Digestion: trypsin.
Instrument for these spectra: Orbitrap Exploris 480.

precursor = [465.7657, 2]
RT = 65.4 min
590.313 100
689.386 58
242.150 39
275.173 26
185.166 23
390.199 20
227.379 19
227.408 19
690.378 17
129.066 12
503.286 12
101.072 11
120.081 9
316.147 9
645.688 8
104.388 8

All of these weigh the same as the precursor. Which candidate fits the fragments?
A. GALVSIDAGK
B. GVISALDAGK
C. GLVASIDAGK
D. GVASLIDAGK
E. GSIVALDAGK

Candidate A. Counting the matched b and y ions gives 7 for A, 3 for B, 4 for C, 3 for D and 3 for E.

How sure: confident, 99%
Peak annotations:
ion	m/z
a2	101.072
b2	129.066
b3	242.150
y3	275.173
y4	390.199
y5	503.286
y6	590.313
y7	689.386